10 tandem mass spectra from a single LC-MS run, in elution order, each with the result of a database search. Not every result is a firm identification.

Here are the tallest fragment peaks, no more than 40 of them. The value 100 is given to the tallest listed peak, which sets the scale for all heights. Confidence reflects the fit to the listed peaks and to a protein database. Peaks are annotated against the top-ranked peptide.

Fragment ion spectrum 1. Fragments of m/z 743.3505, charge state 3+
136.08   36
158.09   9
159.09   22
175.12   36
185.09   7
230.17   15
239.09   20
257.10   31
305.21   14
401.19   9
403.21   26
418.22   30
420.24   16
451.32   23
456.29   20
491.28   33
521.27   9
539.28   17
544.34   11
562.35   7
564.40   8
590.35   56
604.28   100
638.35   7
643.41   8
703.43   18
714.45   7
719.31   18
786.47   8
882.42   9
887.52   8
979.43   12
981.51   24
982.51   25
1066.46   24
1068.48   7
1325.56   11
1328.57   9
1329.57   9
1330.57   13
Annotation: y1 175.12 | y3 403.21 | y6 719.31 | y8 979.43 | b2 539.28 | y1-NH3 158.09 | b2-H2O 521.27 | imm Y 136.08 | intact tag 305.21
Peptide: [TMTpro]-M[Oxidation]SPPLEASDPYSNDPMR at M+1, 0.85

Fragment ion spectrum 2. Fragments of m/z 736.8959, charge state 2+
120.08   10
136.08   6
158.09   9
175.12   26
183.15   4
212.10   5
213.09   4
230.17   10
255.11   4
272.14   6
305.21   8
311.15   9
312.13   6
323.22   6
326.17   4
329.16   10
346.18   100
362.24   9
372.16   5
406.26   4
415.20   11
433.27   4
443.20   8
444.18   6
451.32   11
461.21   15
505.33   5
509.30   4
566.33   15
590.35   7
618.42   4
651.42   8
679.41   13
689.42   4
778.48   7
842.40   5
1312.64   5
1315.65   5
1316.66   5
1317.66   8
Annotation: y1 175.12 | y3 346.18 | y4 461.21 | b1 362.24 | b2 509.30 | b3 566.33 | b4 679.41 | b5 778.48 | y1-NH3 158.09 | y2-NH3 272.14 | y3-NH3 329.16 | y4-H2O 443.20 | y4-NH3 444.18 | a4 651.42 | imm F 120.08 | intact tag 305.21
Peptide: [TMTpro]-GFGIVFSN[Deamidated]GNR, 0.99

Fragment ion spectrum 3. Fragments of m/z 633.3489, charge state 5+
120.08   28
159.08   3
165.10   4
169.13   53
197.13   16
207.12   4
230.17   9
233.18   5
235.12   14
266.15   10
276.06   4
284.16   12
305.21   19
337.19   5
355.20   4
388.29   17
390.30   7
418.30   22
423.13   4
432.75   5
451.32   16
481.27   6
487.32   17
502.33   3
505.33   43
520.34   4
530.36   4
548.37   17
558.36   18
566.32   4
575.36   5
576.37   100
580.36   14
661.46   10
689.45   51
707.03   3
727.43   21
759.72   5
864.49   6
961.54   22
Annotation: y1 451.32 | y2 580.36 | y3 727.43 | y4 864.49 | y4++ 432.75 | y5 961.54 | y5++ 481.27 | y9+++ 566.32 | y12+++ 707.03 | y14+++ 759.72 | b1 418.30 | b2 505.33 | b3 576.37 | b4 689.45 | b2-H2O 487.32 | b3-H2O 558.36 | a1 390.30 | a3 548.37 | a4 661.46 | internal SA 159.08 | internal PV-CO 169.13 | internal PV 197.13 | internal PH-CO 207.12 | internal PH 235.12 | internal PVS-H2O 266.15 | internal C[Carbamidomethyl]D 276.06 | internal PVS 284.16 | internal PVSA 355.20 | internal FC[Carbamidomethyl]D 423.13 | internal SK[TMTpro]-H2O 502.33 | internal SK[TMTpro] 520.34 | internal K[TMTpro]P 530.36 | imm F 120.08 | intact tag 305.21
Peptide: [TMTpro]-LSAIPVSAFC[Carbamidomethyl]DSESK[TMTpro]PHFEK[TMTpro] at M+1, 0.99

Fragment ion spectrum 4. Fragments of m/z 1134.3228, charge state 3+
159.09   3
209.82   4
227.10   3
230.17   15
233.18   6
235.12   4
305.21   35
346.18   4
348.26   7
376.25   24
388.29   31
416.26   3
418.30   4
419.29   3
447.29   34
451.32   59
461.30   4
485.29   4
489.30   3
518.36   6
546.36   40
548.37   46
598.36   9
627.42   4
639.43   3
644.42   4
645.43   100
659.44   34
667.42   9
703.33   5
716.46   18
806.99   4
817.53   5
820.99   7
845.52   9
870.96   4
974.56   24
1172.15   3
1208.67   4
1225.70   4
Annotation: y1 451.32 | y2 548.37 | y3 645.43 | y4 716.46 | b1 376.25 | b2 447.29 | b3 546.36 | b4 659.44 | b5 845.52 | b6 974.56 | b8 1208.67 | b9++ 820.99 | b15++ 1172.15 | y3-H2O 627.42 | a1 348.26 | a2 419.29 | a3 518.36 | a5 817.53 | internal EP 227.10 | internal PH 235.12 | internal PFT 346.18 | internal PHK[TMTpro] 667.42 | internal PFTIED 703.33 | imm W 159.09 | intact tag 305.21
Peptide: [TMTpro]-AAVLWEPHK[TMTpro]PFTIEDIEVAPPK[TMTpro] at M+1, 0.99

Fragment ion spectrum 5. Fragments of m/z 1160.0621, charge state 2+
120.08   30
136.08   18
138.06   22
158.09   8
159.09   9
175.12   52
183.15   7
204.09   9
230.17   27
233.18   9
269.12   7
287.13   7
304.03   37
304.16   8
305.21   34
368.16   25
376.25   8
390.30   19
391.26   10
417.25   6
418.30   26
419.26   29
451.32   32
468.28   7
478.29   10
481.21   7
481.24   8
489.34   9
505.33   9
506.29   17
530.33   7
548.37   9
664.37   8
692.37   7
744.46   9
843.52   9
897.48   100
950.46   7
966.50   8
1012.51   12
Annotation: y1 175.12 | y2 304.16 | y3 417.25 | y4 530.33 | y7 897.48 | y8 1012.51 | b1 419.26 | b2 506.29 | b3 692.37 | b6 950.46 | y1-NH3 158.09 | y2-NH3 287.13 | a1 391.26 | a2 478.29 | a3 664.37 | internal GYF 368.16 | internal GYFL 481.24 | imm F 120.08 | imm Y 136.08 | imm W 159.09 | intact tag 305.21
Peptide: [TMTpro]-NSWGSNWGNN[Deamidated]GYFLIER, 0.90

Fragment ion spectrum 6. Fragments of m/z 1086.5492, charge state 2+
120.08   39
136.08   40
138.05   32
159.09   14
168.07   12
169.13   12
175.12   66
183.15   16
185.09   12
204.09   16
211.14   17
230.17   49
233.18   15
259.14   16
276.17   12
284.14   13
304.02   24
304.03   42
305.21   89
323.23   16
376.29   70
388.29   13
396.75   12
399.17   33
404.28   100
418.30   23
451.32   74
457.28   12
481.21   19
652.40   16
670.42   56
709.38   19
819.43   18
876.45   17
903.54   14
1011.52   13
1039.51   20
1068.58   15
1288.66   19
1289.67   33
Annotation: y1 175.12 | y2 276.17 | b1 404.28 | b4 819.43 | b5 876.45 | b6 1039.51 | y2-NH3 259.14 | y6-CH4SO 670.42 | y9-CH4SO 1068.58 | y11-CH4SO 1288.66 | a1 376.29 | a6 1011.52 | internal PWD 399.17 | imm Y 136.08 | imm W 159.09 | intact tag 305.21 | y11-CH4SO 13C 1289.67
Peptide: [TMTpro]-VWNDGYPWDM[Oxidation]VVITR at M+1, 0.80

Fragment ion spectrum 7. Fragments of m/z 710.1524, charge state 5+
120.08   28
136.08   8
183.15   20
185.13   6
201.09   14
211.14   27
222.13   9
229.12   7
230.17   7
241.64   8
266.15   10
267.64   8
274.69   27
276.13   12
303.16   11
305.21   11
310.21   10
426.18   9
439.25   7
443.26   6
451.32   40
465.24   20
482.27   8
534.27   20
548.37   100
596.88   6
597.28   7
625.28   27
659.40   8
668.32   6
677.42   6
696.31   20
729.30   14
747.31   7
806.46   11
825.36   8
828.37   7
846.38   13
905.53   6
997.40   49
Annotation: y1 451.32 | y2 548.37 | y2++ 274.69 | y3 677.42 | y4 806.46 | y5 905.53 | b1 465.24 | b2 625.28 | b3 696.31 | b4 825.36 | b6 997.40 | y3-H2O 659.40 | a2 597.28 | a3 668.32 | internal PL-CO 183.15 | internal LA 185.13 | internal AE 201.09 | internal PL 211.14 | internal VE 229.12 | internal PPA 266.15 | internal FQ 276.13 | internal PLV 310.21 | internal PPAC[Carbamidomethyl] 426.18 | internal PLVE 439.25 | imm F 120.08 | imm Y 136.08 | intact tag 305.21
Peptide: [TMTpro]-C[Carbamidomethyl]C[Carbamidomethyl]AEGDPPAC[Carbamidomethyl]YGTVLAEFQPLVEEPK[TMTpro] at M+1, 0.90

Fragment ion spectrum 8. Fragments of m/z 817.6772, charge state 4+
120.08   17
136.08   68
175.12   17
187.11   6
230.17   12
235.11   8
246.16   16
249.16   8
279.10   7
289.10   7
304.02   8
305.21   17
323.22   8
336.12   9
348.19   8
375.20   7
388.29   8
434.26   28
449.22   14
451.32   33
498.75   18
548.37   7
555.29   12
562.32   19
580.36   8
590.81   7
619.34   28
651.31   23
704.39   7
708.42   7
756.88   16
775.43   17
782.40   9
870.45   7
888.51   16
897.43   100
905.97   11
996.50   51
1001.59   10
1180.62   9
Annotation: y1 175.12 | y2 246.16 | y3 375.20 | y5 651.31 | y10++ 756.88 | y12++ 870.45 | y13++ 905.97 | b1 434.26 | b2 562.32 | b3 619.34 | b4 782.40 | b5 897.43 | b6 996.50 | b8 1180.62 | internal AY 235.11 | internal YD 279.10 | internal GYD 336.12 | internal IAY 348.19 | imm F 120.08 | imm Y 136.08 | intact tag 305.21
Peptide: [TMTpro]-EQGYDVIAYLANIGQK[TMTpro]EDFEEAR at M+1, 0.99

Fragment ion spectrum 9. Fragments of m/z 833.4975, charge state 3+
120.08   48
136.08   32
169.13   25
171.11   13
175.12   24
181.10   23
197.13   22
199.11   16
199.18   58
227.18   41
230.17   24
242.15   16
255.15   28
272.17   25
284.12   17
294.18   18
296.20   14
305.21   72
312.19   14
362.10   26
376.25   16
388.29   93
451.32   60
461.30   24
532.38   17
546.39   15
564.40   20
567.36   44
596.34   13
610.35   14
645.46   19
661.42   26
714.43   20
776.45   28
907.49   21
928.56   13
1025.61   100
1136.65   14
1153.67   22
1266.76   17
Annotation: y1 175.12 | y2 272.17 | y5 567.36 | y6 714.43 | y8 928.56 | y9 1025.61 | y10 1153.67 | y11 1266.76 | y17++ 1136.65 | b2 227.18 | y2-NH3 255.15 | a2 199.18 | internal PTI-H2O 294.18 | internal PVV 296.20 | internal PTI 312.19 | internal MDD 362.10 | internal LK[TMTpro]V 645.46 | internal DLK[TMTpro] 661.42 | internal DDLK[TMTpro] 776.45 | imm F 120.08 | intact tag 305.21
Peptide: LLMDDLK[TMTpro]VLQPTIFPVVPR, 0.99

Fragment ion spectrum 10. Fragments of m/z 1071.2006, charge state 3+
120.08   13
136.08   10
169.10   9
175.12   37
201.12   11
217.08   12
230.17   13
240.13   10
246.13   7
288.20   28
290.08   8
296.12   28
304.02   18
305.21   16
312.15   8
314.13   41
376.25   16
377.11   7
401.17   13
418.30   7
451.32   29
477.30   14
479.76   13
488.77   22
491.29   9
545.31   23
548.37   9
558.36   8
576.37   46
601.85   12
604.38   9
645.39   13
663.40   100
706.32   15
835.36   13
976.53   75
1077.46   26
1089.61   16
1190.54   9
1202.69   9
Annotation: y1 175.12 | y2 288.20 | y5 706.32 | y6 835.36 | y8 1077.46 | y9 1190.54 | b1 376.25 | b2 477.30 | b3 576.37 | b4 663.40 | b7 976.53 | b8 1089.61 | b9 1202.69 | b3-H2O 558.36 | b4-H2O 645.39 | a3 548.37 | internal TV 201.12 | internal TD 217.08 | internal EC[Carbamidomethyl] 290.08 | internal PTD-H2O 296.12 | internal PTD 314.13 | internal SEC[Carbamidomethyl] 377.11 | internal SPTD 401.17 | intact tag 305.21
Peptide: [TMTpro]-ATVSPTDILSEISEC[Carbamidomethyl]LINQEC[Carbamidomethyl]EEIR at M+1, 0.99

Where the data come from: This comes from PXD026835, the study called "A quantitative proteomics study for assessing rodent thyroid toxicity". Organism: Rattus norvegicus. Sample conditions: strain: Wistar (RjHan:WI), male; material: liver; fraction: 2. Enzyme: trypsin. Instrument: Q Exactive HF (fragmentation by HCD).